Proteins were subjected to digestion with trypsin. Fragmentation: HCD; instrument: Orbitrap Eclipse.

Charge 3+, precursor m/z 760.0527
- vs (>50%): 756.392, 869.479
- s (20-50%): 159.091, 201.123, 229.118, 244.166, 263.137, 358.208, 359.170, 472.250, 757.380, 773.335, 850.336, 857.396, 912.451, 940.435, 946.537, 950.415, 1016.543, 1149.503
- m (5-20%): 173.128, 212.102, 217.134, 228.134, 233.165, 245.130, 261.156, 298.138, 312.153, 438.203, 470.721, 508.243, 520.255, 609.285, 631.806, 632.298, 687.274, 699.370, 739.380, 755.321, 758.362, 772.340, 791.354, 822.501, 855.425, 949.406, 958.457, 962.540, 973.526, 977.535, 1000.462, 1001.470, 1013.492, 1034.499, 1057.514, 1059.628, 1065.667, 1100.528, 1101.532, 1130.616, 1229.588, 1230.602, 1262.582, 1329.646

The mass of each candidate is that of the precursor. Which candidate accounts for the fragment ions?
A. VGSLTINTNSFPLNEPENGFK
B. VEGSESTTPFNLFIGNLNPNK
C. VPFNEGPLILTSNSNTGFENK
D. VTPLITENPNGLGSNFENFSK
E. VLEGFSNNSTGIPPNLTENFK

B - VEGSESTTPFNLFIGNLNPNK.

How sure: 90%
Annotation: 201.123 is a(2)+ | 229.118 is b(2)+ | 261.156 is y(2)+ | 358.208 is y(3)+ | 359.170 is int(PFN) | 472.250 is y(4)+ | 699.370 is y(6)+ | 739.380 is y(7)-NH3+ | 756.392 is y(7)+ | 773.335 is b(8)-H2O+ | 791.354 is b(8)+ | 869.479 is y(8)+ | 1016.543 is y(9)+ | 1149.503 is b(11)+ | 1262.582 is b(12)+